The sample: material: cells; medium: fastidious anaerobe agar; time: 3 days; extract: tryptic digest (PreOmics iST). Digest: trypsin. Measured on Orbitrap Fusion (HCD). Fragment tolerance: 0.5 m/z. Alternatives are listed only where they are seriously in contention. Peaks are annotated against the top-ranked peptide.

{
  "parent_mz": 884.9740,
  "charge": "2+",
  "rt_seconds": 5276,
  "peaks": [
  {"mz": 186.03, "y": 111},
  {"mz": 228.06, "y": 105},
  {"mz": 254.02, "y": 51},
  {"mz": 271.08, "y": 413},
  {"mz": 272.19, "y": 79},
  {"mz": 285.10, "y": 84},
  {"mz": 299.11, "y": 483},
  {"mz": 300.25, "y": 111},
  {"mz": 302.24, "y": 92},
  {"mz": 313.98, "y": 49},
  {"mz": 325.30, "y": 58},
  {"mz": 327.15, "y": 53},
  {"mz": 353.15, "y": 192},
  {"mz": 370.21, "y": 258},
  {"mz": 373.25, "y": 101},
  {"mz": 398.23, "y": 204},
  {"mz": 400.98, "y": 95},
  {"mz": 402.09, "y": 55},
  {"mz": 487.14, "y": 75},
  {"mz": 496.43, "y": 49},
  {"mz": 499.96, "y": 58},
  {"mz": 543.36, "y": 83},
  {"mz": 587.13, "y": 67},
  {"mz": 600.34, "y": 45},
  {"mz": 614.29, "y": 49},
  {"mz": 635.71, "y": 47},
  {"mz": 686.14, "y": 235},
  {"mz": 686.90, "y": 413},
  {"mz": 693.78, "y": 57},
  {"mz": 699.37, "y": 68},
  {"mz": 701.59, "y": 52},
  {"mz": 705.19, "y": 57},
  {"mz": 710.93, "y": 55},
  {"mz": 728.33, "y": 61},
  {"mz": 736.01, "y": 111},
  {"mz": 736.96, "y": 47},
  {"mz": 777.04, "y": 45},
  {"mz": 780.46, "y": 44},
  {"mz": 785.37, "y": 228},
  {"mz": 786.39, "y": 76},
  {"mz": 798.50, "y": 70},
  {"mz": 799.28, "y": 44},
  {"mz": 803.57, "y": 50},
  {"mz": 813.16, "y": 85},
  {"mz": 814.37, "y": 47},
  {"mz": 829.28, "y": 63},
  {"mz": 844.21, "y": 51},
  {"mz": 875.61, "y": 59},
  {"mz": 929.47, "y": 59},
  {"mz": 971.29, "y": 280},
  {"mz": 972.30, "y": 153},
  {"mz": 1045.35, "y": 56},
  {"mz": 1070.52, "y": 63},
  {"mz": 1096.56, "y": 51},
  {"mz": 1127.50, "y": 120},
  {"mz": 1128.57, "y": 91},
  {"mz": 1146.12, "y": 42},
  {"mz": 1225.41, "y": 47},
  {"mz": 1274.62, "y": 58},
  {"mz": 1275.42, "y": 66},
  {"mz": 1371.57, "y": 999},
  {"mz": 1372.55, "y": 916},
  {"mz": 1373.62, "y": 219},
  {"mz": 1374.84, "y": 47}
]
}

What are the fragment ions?
543.36: y5
728.33: y7
785.37: y8
971.29: y9
1127.50: y11
1274.62: y12
1371.57: y13
736.01: y14++
186.03: b3
299.11: b4
398.23: b5
699.37: b8
798.50: b9
780.46: b9-H2O
271.08: a4
370.21: a5
614.29: a7
786.39: y8 13C
972.30: y9 13C
1128.57: y11 13C
1372.55: y13 13C

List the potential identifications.
AGGLVPFGVWGGQGPIEK
Est. probability: 0.99

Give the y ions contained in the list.
y5, y7, y8, y9, y11, y12, y13 and y14.

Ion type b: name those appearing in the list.
b3, b4, b5, b8 and b9.